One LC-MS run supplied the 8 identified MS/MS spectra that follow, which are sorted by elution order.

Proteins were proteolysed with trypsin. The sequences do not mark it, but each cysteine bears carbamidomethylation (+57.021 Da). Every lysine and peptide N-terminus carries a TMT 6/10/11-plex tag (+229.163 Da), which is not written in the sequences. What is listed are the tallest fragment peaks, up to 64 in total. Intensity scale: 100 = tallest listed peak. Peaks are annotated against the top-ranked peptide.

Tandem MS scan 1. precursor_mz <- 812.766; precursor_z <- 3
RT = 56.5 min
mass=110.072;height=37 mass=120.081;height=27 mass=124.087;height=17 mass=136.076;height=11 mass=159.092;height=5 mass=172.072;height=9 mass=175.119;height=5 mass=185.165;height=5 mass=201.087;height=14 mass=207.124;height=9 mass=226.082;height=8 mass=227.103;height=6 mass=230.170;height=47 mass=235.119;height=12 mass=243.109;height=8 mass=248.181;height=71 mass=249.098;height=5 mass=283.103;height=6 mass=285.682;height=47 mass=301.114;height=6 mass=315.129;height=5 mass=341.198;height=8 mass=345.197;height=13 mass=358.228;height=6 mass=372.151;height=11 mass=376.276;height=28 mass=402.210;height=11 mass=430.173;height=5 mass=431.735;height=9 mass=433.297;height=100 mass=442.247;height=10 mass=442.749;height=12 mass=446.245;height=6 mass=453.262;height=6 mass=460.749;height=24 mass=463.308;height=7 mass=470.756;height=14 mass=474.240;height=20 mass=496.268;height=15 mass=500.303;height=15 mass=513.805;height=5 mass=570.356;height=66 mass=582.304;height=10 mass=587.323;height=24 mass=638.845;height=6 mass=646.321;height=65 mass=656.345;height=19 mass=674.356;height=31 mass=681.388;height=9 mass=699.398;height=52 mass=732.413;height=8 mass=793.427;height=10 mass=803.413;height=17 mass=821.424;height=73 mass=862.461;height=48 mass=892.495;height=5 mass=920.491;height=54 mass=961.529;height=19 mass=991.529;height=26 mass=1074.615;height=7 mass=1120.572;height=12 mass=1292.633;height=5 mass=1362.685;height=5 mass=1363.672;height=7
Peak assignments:
  110.072 imm H
  120.081 imm F
  136.076 imm Y
  172.072 internal NG
  201.087 internal AE
  230.170 cleaved tag
  243.109 internal NGA
  283.103 internal ENG-18
  285.682 y3^2
  301.114 internal ENG
  315.129 internal AEN
  341.198 y4-18^2
  345.197 b1
  372.151 internal AENG
  376.276 y1
  430.173 internal YEH
  431.735 y5^2
  433.297 y2
  446.245 a2
  474.240 b2
  570.356 y3
  587.323 b3
  656.345 b4-18
  674.356 b4
  681.388 y4-18
  699.398 y4
  793.427 a5
  803.413 b5-18
  821.424 b5
  862.461 y5
  892.495 a6
  920.491 b6
  961.529 y6
  991.529 b7
  1074.615 y7
  1120.572 b8
  1362.685 b11
Potential peptides:
  DEISFVAENGALVYEHGK, probability 99%
Chemical formula: C104[13C]8H172N24[15N]2O34
Bond coverage: 15 of 17
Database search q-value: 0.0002
Residues the ladder does not order: N9-A11

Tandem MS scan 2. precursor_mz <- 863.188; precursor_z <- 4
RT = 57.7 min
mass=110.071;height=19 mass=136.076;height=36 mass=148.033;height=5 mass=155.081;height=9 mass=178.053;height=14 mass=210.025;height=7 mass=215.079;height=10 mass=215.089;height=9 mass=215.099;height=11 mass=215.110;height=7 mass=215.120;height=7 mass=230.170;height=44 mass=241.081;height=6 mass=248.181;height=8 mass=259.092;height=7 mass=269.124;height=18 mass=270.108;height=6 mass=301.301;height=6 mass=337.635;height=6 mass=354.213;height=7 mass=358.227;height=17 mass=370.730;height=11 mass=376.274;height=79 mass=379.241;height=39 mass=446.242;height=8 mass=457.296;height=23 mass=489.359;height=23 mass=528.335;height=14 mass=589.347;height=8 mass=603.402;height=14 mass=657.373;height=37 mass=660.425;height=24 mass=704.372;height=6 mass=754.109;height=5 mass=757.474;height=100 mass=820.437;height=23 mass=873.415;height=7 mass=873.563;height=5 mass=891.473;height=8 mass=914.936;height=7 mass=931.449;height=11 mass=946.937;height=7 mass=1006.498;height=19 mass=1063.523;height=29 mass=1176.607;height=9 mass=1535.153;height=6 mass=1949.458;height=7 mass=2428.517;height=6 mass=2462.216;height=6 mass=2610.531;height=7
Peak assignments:
  110.071 imm H
  136.076 imm Y
  155.081 internal GP
  230.170 cleaved tag
  241.081 internal EE-18
  259.092 internal EE
  269.124 internal PGN
  270.108 internal GPD
  358.227 b1
  370.730 y5-17^2
  376.274 y1
  379.241 y5^2
  457.296 b2
  489.359 y2
  528.335 b3
  603.402 y3
  657.373 b4
  660.425 y4
  757.474 y5
  820.437 b5
  873.415 b14^2
  891.473 b6
  946.937 b15^2
  1006.498 b7
  1063.523 b8
  1176.607 b9
Potential peptides:
  QVAEYADGIGPDYHM(+15.99)LIEETSQPGNIK, probability 99%
Chemical formula: C146[13C]8H239N35[15N]2O50S
Bond coverage: 16 of 26
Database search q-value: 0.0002
Residues the ladder does not order: G10-H14, L16-Q22

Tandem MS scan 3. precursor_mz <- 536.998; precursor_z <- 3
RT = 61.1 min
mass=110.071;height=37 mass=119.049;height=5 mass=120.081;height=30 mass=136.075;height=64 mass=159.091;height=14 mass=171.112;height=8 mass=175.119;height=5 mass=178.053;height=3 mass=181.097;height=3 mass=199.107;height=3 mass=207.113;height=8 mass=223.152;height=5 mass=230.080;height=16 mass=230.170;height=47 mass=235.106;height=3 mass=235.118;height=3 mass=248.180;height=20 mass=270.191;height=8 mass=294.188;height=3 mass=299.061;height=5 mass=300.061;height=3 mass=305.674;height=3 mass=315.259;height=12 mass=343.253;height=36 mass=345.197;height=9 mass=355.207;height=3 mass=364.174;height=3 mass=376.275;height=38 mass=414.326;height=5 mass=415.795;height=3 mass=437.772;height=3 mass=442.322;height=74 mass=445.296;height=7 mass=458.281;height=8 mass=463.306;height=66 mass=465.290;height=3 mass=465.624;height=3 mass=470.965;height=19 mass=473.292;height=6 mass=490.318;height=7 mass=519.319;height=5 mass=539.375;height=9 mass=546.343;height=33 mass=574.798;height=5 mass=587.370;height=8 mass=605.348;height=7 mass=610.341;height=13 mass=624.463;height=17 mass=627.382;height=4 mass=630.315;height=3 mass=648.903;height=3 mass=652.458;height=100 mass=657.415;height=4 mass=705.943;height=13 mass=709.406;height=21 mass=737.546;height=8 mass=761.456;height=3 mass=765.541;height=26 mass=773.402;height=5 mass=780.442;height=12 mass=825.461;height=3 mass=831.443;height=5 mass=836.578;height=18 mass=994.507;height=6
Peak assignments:
  136.075 imm Y
  207.113 internal AY-28
  223.152 y2-18^2
  230.170 cleaved tag
  235.106 internal AY
  305.674 y3^2
  315.259 a1
  343.253 b1
  376.275 y1
  414.326 a2
  442.322 b2
  445.296 y2-18
  463.306 y2
  539.375 b3
  546.343 y3-64
  610.341 y3
  624.463 a4
  652.458 b4
  709.406 y4-64
  737.546 a5
  765.541 b5
  773.402 y4
  780.442 y5-64
  836.578 b6
Potential peptides:
  IVPLIAYM(+15.99)SK, probability 99%
Chemical formula: C70[13C]8H131N13[15N]2O18S
Bond coverage: 9 of 9
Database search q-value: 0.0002
Residues the ladder does not order: none

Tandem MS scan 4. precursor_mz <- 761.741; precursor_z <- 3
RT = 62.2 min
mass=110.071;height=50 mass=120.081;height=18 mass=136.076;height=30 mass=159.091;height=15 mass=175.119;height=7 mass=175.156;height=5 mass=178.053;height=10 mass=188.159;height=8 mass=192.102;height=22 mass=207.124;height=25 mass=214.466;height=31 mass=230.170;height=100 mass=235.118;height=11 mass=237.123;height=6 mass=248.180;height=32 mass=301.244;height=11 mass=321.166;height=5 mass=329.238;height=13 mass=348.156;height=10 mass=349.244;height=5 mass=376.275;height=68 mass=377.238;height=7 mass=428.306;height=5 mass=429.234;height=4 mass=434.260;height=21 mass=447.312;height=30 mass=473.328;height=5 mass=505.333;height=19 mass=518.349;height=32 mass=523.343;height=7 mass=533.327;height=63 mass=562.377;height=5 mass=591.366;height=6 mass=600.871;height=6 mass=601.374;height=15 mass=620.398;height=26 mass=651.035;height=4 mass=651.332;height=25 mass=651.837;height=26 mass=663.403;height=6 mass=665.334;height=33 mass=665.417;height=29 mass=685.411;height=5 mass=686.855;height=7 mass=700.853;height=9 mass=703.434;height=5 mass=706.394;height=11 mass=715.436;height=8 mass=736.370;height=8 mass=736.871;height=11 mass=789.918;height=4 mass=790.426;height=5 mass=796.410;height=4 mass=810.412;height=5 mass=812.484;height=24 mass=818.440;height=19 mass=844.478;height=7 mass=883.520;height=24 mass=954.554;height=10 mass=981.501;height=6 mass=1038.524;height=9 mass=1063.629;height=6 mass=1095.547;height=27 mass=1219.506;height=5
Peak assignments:
  110.071 imm H
  120.081 imm F
  136.076 imm Y
  207.124 internal PH-28
  230.170 cleaved tag
  235.118 internal PH
  349.244 a1
  376.275 y1
  377.238 b1
  434.260 b2
  447.312 y2
  505.333 a3
  518.349 y3
  533.327 b3
  665.334 b11^2
  665.417 y4
  700.853 b12^2
  736.370 b13^2
  736.871 b13^2 isotope
  812.484 y5
  818.440 b6
  883.520 y6
  954.554 y7
  981.501 b7
  1038.524 b8
  1095.547 b9
Potential peptides:
  FGVPMGYGGPHAAFFAAK, probability 99%
Chemical formula: C104[13C]8H161N23[15N]2O24S
Bond coverage: 14 of 17
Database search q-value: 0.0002
Residues the ladder does not order: P4-G6, P10-H11

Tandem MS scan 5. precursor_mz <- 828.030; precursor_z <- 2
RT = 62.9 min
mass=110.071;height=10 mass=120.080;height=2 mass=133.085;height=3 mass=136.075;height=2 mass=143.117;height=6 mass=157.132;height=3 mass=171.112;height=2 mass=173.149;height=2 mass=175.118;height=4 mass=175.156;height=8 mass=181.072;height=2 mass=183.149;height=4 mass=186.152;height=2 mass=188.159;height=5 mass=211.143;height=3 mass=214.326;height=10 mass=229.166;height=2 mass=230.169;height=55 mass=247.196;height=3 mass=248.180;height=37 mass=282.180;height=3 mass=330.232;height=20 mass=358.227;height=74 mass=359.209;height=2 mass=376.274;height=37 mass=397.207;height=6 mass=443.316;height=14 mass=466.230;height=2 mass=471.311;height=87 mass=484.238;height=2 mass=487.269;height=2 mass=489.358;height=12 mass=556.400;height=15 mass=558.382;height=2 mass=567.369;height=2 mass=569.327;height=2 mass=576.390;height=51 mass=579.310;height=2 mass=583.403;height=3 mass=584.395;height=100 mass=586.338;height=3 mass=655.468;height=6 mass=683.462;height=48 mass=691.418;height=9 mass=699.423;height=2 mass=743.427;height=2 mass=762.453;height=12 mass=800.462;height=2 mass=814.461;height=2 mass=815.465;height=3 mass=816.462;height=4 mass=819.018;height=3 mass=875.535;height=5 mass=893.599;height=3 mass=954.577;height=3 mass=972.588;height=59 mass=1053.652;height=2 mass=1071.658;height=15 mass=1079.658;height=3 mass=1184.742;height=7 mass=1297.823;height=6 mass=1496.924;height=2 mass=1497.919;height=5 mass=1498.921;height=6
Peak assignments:
  183.149 internal PL-28
  211.143 internal PL
  230.169 cleaved tag
  282.180 internal PLA
  330.232 a1
  358.227 b1
  376.274 y1
  397.207 internal PLAD
  443.316 a2
  471.311 b2
  484.238 internal PLADS
  489.358 y2
  556.400 a3
  558.382 y3-18
  567.369 b3-17
  576.390 y3
  584.395 b3
  655.468 a4
  683.462 b4
  691.418 y4
  762.453 y5
  819.018 prec-18^2
  875.535 y6
  893.599 b6
  954.577 y7-18
  972.588 y7
  1053.652 y8-18
  1071.658 y8
  1079.658 b8
  1184.742 y9
  1297.823 y10
Potential peptides:
  QLIVPLADSLK, probability 90%
Chemical formula: C71[13C]8H137N15[15N]2O20
Bond coverage: 10 of 10
Residues the ladder does not order: none

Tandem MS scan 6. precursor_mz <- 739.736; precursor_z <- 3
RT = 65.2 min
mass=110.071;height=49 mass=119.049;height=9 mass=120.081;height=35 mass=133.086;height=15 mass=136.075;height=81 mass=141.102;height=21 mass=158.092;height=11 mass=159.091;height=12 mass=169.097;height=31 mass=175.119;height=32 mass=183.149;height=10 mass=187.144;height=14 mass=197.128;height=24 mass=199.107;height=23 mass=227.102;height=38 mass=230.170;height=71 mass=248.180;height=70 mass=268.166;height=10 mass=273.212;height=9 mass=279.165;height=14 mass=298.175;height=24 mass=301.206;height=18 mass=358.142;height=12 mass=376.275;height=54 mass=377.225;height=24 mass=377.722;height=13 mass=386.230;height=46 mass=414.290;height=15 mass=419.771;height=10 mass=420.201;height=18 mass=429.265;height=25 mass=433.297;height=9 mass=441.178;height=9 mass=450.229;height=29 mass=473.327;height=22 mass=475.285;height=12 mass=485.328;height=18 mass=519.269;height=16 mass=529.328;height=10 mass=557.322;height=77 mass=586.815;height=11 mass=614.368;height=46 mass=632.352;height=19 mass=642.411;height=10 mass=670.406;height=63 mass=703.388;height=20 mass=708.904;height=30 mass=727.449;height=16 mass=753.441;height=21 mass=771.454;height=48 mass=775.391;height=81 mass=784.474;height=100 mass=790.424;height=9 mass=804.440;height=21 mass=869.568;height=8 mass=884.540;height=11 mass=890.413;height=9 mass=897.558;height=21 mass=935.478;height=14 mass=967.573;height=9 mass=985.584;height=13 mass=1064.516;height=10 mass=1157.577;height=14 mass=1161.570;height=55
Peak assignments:
  158.092 y1-17
  175.119 y1
  230.170 cleaved tag
  273.212 a1
  301.206 b1
  358.142 internal PEM
  420.201 y4
  429.265 b2
  519.269 y5
  529.328 a3
  557.322 b3
  632.352 y6
  642.411 a4
  670.406 b4
  703.388 y7
  753.441 b5-18
  771.454 b5
  804.440 y8
  884.540 b6
  935.478 y9
  967.573 b7-18
  985.584 b7
  1064.516 y10
  1161.570 y11
Potential peptides:
  AQQLTLTAPEMTALVGGMR, probability 99%
Chemical formula: C92[13C]4H166N25[15N]O29S2
Bond coverage: 16 of 18
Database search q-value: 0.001
Residues the ladder does not order: G16-M18

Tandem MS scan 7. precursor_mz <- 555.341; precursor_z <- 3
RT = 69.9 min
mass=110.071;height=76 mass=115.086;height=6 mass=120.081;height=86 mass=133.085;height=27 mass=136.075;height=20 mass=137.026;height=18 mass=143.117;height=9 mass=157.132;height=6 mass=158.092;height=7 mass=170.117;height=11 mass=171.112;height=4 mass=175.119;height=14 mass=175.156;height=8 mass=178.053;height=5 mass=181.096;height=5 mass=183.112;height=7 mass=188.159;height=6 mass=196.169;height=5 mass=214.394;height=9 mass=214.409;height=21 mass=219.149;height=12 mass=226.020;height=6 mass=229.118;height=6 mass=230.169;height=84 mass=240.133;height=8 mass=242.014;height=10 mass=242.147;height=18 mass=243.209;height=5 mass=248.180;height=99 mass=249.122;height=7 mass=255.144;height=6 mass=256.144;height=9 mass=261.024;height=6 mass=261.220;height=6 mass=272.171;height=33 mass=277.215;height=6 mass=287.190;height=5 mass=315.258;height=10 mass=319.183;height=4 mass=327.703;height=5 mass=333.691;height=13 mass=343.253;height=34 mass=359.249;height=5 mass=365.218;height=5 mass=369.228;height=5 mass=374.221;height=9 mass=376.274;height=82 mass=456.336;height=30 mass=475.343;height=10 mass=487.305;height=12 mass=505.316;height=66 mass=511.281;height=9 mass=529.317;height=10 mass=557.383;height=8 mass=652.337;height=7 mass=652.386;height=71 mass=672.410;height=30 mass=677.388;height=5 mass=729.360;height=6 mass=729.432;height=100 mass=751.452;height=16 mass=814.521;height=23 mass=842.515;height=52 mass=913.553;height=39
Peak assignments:
  120.081 imm F
  143.117 internal GL-28
  171.112 internal GL
  230.169 cleaved tag
  242.147 internal GLA
  315.258 a1
  343.253 b1
  359.249 y1-17
  376.274 y1
  456.336 b2
  487.305 y2-18
  505.316 y2
  557.383 b3
  652.386 y3
  672.410 b4
  729.432 b5
  751.452 y4
  814.521 a6
  842.515 b6
  913.553 b7
Potential peptides:
  LITDGLAVFEK, probability 99%
Chemical formula: C72[13C]8H132N14[15N]2O21
Bond coverage: 10 of 10
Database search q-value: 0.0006
Residues the ladder does not order: none

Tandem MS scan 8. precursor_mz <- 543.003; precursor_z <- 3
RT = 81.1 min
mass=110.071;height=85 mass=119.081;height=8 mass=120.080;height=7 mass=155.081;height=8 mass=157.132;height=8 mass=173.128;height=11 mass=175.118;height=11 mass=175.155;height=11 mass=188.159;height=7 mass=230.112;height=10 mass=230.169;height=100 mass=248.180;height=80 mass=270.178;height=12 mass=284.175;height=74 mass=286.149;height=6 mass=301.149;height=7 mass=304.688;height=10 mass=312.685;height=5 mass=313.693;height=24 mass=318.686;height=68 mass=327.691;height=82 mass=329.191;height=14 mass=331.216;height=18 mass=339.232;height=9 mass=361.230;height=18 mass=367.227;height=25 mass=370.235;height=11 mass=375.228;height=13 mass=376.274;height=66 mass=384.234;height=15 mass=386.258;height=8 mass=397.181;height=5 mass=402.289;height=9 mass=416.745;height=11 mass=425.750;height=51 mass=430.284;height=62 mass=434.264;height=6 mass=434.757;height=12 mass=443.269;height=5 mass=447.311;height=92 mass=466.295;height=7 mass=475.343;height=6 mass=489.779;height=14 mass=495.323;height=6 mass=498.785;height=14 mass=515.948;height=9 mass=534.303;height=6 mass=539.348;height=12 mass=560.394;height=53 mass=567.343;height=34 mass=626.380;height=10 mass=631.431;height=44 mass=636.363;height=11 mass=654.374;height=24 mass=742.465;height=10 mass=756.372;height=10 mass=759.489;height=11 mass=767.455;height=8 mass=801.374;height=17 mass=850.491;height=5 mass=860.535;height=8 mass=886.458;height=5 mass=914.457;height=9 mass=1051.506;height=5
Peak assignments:
  110.071 imm H
  230.112 internal TQ
  230.169 cleaved tag
  284.175 b3^2
  301.149 internal TQA
  318.686 b4-18^2
  327.691 b4^2
  331.216 b1
  375.228 b5-18^2
  376.274 y1
  384.234 b5^2
  402.289 a2
  425.750 b6-18^2
  430.284 b2
  434.757 b6^2
  447.311 y2
  489.779 b7-18^2
  498.785 b7^2
  534.303 b8^2
  539.348 a3
  560.394 y3
  567.343 b3
  626.380 a4
  631.431 y4
  636.363 b4-18
  654.374 b4
  742.465 y5-17
  759.489 y5
  767.455 b5
  850.491 b6-18
  860.535 y6
Potential peptides:
  TVHSLTQALAK, probability 99%
Chemical formula: C67[13C]8H129N17[15N]2O20
Bond coverage: 10 of 10
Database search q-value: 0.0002
Residues the ladder does not order: none